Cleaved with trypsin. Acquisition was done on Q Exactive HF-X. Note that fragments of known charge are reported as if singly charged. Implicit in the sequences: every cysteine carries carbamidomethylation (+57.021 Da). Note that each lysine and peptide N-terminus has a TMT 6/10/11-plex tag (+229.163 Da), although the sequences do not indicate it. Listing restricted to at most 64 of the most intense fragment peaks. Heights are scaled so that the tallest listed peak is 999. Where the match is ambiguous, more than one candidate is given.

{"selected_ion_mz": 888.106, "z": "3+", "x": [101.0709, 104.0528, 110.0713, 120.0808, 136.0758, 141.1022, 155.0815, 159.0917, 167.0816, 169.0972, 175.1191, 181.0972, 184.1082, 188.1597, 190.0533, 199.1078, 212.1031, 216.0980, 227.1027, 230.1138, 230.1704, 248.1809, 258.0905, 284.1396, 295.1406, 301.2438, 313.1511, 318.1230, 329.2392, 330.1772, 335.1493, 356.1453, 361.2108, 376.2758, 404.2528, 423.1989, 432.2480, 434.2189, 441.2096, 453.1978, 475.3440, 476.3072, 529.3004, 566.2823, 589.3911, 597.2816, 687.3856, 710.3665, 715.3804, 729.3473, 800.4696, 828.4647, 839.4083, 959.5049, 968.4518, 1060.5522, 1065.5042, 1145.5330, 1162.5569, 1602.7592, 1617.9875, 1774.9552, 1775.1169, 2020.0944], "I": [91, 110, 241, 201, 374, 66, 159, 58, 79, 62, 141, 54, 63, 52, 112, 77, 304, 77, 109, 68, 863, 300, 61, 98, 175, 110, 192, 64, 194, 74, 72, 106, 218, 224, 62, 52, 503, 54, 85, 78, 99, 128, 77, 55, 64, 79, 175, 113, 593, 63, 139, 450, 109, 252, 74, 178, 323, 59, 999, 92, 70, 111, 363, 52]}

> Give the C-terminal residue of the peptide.
R, that is, arginine.

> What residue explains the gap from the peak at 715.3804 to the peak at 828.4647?
Subtraction gives 113.0843, which matches the residue mass of leucine or isoleucine (L/I) (113.0841).

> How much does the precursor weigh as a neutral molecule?
2661.296 Da, found by subtracting 1.00728 from the m/z and multiplying the difference by 3.

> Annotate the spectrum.
1162.5569 y(9); 230.1704 intact tag; 715.3804 b(4); 432.2480 b(2); 828.4647 b(5); 136.0758 immonium Y; 1065.5042 y(8); 212.1031 internal PN; 959.5049 b(6); 361.2108 b(1); 313.1511 internal TPN; 1060.5522 b(7); 295.1406 internal TPN-18; 687.3856 a(4); 175.1191 y(1); 800.4696 a(5); 710.3665 y(5); 104.0528 immonium M; 839.4083 y(6); 227.1027 internal PE; 356.1453 internal PEE; 284.1396 internal PW; 1602.7592 y(13); 101.0709 immonium Q; 441.2096 internal PNTQ; 597.2816 y(4); 453.1978 internal PPEE; 199.1078 internal TP; 216.0980 internal NT; 529.3004 b(3); 968.4518 y(7); 335.1493 y(2); 230.1138 internal TQ; 141.1022 internal AP-28; 318.1230 y(2)-17; 184.1082 internal PN-28; 729.3473 internal PPEELY; 169.0972 internal AP; 404.2528 a(2); 1145.5330 y(9)-17; 159.0917 immonium W; 566.2823 internal PPEEL; 434.2189 y(3); 181.0972 internal TP-18

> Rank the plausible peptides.
MAPWIMTPNTQPPEELYVCR
Conf.: 99%

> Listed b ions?
b1, b2, b3, b4, b5, b6 and b7.

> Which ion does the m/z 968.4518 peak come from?
The ion observed at m/z 968.4518 is y(7). It represents the last 7 residues (EELYVCR), charge 1+.

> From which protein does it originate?
Protein-arginine deiminase type-1 (PADI1, Q9ULC6), residues 291 to 310.